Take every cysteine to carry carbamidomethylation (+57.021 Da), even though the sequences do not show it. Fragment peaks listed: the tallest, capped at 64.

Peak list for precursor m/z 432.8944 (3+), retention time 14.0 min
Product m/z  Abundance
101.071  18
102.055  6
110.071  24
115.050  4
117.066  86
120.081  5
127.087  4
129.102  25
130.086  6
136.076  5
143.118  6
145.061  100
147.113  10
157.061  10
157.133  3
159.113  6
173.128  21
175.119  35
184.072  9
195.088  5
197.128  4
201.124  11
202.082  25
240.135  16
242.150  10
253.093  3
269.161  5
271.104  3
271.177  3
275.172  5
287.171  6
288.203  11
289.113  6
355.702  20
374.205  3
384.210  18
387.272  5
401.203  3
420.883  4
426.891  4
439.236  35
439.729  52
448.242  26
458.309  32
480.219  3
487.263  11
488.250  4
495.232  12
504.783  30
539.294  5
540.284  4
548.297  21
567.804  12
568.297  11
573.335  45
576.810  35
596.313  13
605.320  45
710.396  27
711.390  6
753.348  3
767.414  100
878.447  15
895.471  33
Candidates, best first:
1. SGGSLQGHDAVLR [0.99]
Formula: C53H89N19O19 | Calculated monoisotopic mass: 1295.6582 Da | Share of listed intensity explained: 85% | Cleavages seen: 12 of 12 | Protein: Neuroguidin (NGDN, Q8NEJ9) | Position in protein: 76-88 | Organism: Homo sapiens | Observed mass: 1295.661 Da | Stretches of unproven order: none
Fragment matches: 101.071 (imm(Q)); 110.071 (imm(H)); 115.050 (int. GG); 117.066 (a2); 145.061 (b2); 173.128 (int. SL-CO); 175.119 (y1); 184.072 (b3-H2O); 195.088 (int. GH); 201.124 (int. SL); 202.082 (b3); 242.150 (int. LQ); 253.093 (int. HD); 271.104 (b4-H2O); 271.177 (y2-NH3); 287.171 (y5^2); 288.203 (y2); 289.113 (b4); 355.702 (y6^2); 384.210 (y7^2); 387.272 (y3); 426.891 (precursor-H2O^3); 439.236 (y8-H2O^2); 439.729 (y8-NH3^2); 448.242 (y8^2); 458.309 (y4); 504.783 (y9^2); 539.294 (y10-H2O^2); 548.297 (y10^2); 567.804 (y11-H2O^2); 568.297 (y11-NH3^2); 573.335 (y5); 576.810 (y11^2); 596.313 (y12-H2O^2); 605.320 (y12^2); 710.396 (y6); 767.414 (y7); 878.447 (y8-NH3); 895.471 (y8)

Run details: Organism of origin: Homo sapiens. Experimental condition: run type: fraction series; strain: Hep3B; material: cells; health: hepatocellular carcinoma; method: Q Exactive, data-dependent LC-MS/MS; fraction: fraction 23. Precursors were fragmented using HCD.